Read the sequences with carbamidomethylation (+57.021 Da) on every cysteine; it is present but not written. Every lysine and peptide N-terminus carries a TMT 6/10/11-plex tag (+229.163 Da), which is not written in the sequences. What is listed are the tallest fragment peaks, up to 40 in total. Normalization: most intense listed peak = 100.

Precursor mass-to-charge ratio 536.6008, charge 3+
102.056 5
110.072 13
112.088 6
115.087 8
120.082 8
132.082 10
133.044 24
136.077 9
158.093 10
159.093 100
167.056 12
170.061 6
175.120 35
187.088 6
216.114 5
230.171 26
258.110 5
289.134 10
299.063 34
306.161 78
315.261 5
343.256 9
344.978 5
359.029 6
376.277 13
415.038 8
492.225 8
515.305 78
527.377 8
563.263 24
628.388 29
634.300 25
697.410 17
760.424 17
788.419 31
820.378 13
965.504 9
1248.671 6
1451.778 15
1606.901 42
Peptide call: IGDLCWAAADMR
Confidence: firm, 99%
Competing matches: none found
Modified residues: only the fixed ones
Formula: C66[13C]4H111N18[15N]O20S2
Precursor mass error: +0.4 ppm
Explained intensity: 68%
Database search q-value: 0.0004
Taxon: Cupriavidus necator
Stretches of unproven order: G2-D3, A9-D10
Identified fragments:
112.088  immonium R-NH3
133.044  immonium C(cam)
158.093  y1-NH3+
159.093  immonium W
175.120  y1+
230.171  whole tag
258.110  internal-AAD
289.134  y2-NH3+
306.161  y2+
315.261  a1+
343.256  b1+
492.225  y4+
515.305  b3+
563.263  y5+
628.388  b4+
634.300  y6+
760.424  a5+
788.419  b5+
820.378  y7+

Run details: Organism: Cupriavidus necator H16. Conditions of this sample: strain: H16; material: cells. For digestion, trypsin was used. MS used: Q Exactive. Fragments with a clear isotope pattern were recalculated as singly charged ions.